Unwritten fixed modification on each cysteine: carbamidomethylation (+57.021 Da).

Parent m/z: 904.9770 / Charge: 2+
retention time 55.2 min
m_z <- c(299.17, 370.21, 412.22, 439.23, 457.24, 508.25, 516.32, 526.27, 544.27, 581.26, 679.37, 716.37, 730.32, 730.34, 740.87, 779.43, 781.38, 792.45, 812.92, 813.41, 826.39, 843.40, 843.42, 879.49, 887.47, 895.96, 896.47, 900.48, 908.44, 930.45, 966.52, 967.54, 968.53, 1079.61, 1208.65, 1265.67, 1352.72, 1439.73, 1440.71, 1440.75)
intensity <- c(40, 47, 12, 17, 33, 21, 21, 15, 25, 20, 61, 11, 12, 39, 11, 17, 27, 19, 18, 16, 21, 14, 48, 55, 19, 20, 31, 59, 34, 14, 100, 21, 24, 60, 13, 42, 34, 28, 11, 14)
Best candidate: ALNASSGEISSIYEVLR
Confidence: almost certain
Close rivals: none
Mass error: +4.3 ppm
Explained intensity: 70%
Cleavages seen: 12 of 16
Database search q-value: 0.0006
Source protein: Protein pelota homolog (pelA, A0ABY6HR52)
Organism: Candidatus Lokiarchaeum
Observed mass: 1807.939 Da
Order not shown by the fragments: A1-L2, E14-R17
Annotated peaks:
m/z 966.52: y8
m/z 679.37: y5
m/z 1079.61: y9
m/z 879.49: y7
m/z 843.42: b9
m/z 370.21: b4
m/z 1265.67: y11
m/z 299.17: b3
m/z 730.34: b8
m/z 1352.72: y12
m/z 457.24: b5
m/z 896.47: precursor-NH3++
m/z 1439.73: y13
m/z 544.27: b6
m/z 516.32: y4
m/z 826.39: b9-NH3
m/z 895.96: precursor-H2O++
m/z 792.45: y6
m/z 812.92: y15++
m/z 439.23: b5-H2O
m/z 526.27: b6-H2O
m/z 930.45: b10
m/z 1208.65: y10

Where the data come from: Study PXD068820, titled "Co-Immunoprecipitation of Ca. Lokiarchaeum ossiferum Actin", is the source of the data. The sample material stems from Candidatus Lokiarchaeum ossiferum. The sample: material: formaldehyde-crosslinked cell lysate; treatment: IgG beads (control); extract: immunoprecipitation, on-bead digest. Enzyme used for proteolysis: trypsin. Spectra were acquired on timsTOF HT.